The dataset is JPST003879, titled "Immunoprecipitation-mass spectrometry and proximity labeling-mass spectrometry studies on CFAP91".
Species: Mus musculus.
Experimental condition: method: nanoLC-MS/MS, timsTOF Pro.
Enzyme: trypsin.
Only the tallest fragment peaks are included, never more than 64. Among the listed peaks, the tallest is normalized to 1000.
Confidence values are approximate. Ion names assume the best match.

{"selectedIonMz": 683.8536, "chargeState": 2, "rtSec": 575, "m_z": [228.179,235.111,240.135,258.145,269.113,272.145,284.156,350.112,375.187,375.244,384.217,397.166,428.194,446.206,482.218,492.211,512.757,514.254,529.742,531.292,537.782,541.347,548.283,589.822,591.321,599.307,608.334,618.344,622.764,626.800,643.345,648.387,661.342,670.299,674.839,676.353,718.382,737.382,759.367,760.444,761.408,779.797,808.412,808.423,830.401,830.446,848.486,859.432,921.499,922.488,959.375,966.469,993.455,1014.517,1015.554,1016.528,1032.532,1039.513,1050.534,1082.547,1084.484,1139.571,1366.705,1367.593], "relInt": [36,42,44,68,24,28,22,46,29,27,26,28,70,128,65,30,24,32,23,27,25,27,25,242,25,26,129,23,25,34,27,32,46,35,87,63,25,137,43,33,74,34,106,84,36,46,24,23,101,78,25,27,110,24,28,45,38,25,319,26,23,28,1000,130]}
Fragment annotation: 608.334: y6, 737.382: y7 +E, 808.423: y8 +A, 921.499: y9 +I, 1050.534: y10 +E, 589.822: y11^2 +K, 446.206: b3 +[+57.0215]-MKE, 759.367: b6 +IAE, 830.401: b7 +A, 993.455: b8 +Y, 591.321: y6-NH3, 1032.532: y10-H2O, 428.194: b3-H2O, 674.839: precursor-H2O^2, 1366.705: precursor
Best hit: [+57.0215]-MKEIAEAYLGGK, probability 70%
Neutral mass: 1365.693 Da